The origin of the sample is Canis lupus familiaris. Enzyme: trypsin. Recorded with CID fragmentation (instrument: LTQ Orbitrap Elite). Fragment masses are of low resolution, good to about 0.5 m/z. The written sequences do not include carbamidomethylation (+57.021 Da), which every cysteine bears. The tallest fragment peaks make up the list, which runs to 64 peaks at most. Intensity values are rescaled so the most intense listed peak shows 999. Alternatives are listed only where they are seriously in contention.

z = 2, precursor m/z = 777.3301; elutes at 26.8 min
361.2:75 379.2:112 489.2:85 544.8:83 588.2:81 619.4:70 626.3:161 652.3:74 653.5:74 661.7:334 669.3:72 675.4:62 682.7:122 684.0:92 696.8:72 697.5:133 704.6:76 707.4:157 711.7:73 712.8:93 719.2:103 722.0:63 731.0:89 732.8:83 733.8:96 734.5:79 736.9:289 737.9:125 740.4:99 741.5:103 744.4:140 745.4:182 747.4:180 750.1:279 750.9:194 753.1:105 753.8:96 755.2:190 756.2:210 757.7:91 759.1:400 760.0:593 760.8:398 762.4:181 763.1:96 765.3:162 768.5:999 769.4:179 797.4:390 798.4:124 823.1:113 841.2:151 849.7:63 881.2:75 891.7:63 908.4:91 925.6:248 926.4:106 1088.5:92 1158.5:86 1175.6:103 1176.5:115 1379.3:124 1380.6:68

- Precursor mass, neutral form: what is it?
  That works out to 1552.646 Da: (m/z − 1.00728) × 2.

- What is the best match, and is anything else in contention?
  1. CAFSYQGNHQADR | 0.99

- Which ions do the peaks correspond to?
  489.2 (y4), 626.3 (y5), 740.4 (y6), 797.4 (y7), 925.6 (y8), 1088.5 (y9), 544.8 (y9++), 1175.6 (y10), 661.7 (y11++), 697.5 (y12++), 379.2 (b3), 908.4 (y8-NH3), 1158.5 (y10-NH3), 1176.5 (b10-NH3), 768.5 (p-H2O++), 798.4 (y7 13C), 926.4 (y8 13C)